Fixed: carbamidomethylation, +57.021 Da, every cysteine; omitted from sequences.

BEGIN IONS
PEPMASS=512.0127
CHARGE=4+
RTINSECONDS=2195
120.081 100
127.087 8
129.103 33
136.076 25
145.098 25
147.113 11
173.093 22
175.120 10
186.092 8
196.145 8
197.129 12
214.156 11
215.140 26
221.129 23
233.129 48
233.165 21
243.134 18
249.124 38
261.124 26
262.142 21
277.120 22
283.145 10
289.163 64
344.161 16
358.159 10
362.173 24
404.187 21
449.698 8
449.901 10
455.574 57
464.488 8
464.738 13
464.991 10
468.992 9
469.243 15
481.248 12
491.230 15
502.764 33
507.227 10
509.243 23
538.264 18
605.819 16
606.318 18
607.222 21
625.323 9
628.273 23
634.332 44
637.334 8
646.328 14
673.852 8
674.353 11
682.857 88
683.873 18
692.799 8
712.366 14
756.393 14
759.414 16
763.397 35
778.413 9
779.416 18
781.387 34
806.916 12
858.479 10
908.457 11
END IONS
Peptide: ATPYTFPGGTGHVINKN[Deamidated]NR - probable, 95%
Modifications: deamidation on N17 | Monoisotopic mass: 2044.0126 Da | Matched intensity: 59% | Cleavages seen: 12 of 18 | Protein: Polypeptide N-acetylgalactosaminyltransferase 13 (GALNT13, Q8IUC8) | Location: 348-366 | Species: Homo sapiens | Measured neutral mass: 2044.022 Da | Stretches of unproven order: A1-T2, P3-Y4, G9-H12, N15-K16
Labelled peaks: 120.08 -> imm(F); 682.86 -> y13++; 289.16 -> y2; 455.57 -> y13+++; 233.13 -> PY-CO internal; 634.33 -> y12++; 249.12 -> TF internal; 261.12 -> PY internal; 145.10 -> a2; 136.08 -> imm(Y); 362.17 -> TPY internal; 221.13 -> TF-CO internal; 509.24 -> PYTF internal; 173.09 -> b2; 404.19 -> y3; 606.32 -> y11++ iso1; 759.41 -> y6; 344.16 -> TPY-H2O internal; 605.82 -> y11++; 469.24 -> y17++++ iso1; 646.33 -> y5; 756.39 -> y14++; 806.92 -> y15++; 674.35 -> y13-H2O++ iso1; 858.48 -> y7; 175.12 -> y1; 468.99 -> y17++++; 625.32 -> y12-H2O++; 673.85 -> y13-H2O++

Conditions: The analysed material came from Homo sapiens. The peptides come from proteins digested with trypsin. Fragmentation method: HCD.